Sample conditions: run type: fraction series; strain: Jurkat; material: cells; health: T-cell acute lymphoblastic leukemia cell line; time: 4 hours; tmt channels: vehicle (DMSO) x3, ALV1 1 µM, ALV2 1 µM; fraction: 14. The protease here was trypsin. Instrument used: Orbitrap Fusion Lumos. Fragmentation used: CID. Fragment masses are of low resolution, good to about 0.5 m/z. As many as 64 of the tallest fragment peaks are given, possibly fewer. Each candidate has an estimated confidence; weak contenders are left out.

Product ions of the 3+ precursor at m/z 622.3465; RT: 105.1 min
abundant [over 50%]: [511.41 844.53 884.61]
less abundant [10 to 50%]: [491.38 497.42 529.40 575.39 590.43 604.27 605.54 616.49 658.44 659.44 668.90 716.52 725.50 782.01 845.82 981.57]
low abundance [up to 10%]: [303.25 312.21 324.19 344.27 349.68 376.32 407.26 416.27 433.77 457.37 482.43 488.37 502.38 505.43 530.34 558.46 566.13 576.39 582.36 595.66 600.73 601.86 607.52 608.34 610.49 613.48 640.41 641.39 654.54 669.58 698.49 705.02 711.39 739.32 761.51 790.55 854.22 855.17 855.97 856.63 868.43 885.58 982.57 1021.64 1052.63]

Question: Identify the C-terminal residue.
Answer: Residue: arginine (R).

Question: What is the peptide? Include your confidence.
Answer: (tmt)-NLTTGPAHWELLQR 99%

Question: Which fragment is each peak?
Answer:
303.25  y2
416.27  y3
529.40  y4
658.44  y5
844.53  y6
981.57  y7
491.38  y7^2+
1052.63  y8
575.39  y9^2+
654.54  y11^2+
705.02  y12^2+
761.51  y13^2+
344.27  b1
457.37  b2
558.46  b3
716.52  b5
884.61  b7
1021.64  b8
668.90  b10^2+
725.50  b11^2+
782.01  b12^2+
845.82  b13^2+
640.41  y5-H2O
698.49  b5-H2O
433.77  b7-H2O^2+
511.41  b8^2+ or y4-H2O
604.27  b9^2+ or y10^2+
616.49  prec-H2O^3+
885.58  b7 M+1
982.57  y7 M+1

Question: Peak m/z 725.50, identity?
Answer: m/z 725.50 corresponds to b11^2+, i.e. the first 11 residues (NLTTGPAHWEL), charge 2+.

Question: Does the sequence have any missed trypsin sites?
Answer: It has none.

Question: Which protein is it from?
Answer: Omega-amidase NIT2 (NIT2, Q9NQR4), residues 180 to 193.

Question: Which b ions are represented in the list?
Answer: b1, b2, b3, b5, b7, b8, b10, b11, b12 and b13.